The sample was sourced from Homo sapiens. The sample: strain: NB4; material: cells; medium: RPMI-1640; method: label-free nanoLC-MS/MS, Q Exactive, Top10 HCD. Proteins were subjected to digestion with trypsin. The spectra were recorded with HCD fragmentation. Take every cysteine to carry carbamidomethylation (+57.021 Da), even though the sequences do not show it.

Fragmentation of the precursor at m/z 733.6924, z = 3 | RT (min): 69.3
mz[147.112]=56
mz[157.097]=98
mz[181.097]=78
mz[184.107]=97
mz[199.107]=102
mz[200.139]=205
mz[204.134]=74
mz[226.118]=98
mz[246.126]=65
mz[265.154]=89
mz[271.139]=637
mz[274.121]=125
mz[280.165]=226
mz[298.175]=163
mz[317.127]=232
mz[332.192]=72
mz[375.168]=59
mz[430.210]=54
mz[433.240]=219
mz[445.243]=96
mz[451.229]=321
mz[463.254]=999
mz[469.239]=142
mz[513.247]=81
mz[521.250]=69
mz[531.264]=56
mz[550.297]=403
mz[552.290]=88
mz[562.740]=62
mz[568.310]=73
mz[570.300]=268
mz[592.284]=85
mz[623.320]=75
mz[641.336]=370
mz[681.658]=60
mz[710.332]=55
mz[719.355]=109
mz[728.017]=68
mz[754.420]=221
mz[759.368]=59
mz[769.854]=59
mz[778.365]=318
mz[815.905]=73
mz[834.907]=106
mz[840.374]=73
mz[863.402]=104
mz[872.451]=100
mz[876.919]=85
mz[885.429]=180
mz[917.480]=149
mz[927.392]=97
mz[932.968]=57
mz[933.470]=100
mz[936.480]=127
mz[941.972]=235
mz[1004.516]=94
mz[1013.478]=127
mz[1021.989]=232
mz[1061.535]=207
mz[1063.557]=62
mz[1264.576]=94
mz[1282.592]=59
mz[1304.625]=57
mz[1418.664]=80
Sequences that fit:
1) [Carbamyl]-LCLTLHNNEGSYLAHTQGK, 99%
Theoretical neutral mass: 2198.0539 Da
Precursor error: +0.7 ppm
Share of listed intensity explained: 49%
Cleavages seen: 17 of 18
Protein match: Splicing factor 3A subunit 2 (SF3A2, Q15428)
Protein positions: 58-76
Neutral mass: 2198.055 Da
Order taken from the database: N8-E9
Ions assigned: {"y1": 147.112, "b1": 157.097, "y2": 204.134, "internal-CL-CO": 246.126, "internal-CL": 274.121, "b2": 317.127, "y3": 332.192, "internal-CLT": 375.168, "b3": 430.210, "y4": 433.240, "b4-H2O": 513.247, "b4": 531.264, "y5-H2O": 552.290, "y5": 570.300, "y6-H2O": 623.320, "y6": 641.336, "y18^3+": 681.658, "prec-NH3^3+": 728.017, "y7": 754.420, "y14-NH3^2+": 769.854, "y14^2+": 778.365, "y15^2+": 834.907, "y16-NH3^2+": 876.919, "y16^2+": 885.429, "y8": 917.480, "y17-H2O^2+": 932.968, "y17-H2O^2+ isotope": 933.470, "y17^2+": 941.972, "y9": 1004.516, "y18-NH3^2+": 1013.478, "y18^2+": 1021.989, "y10": 1061.535, "b11-H2O": 1264.576, "b11": 1282.592, "y12": 1304.625, "y13": 1418.664}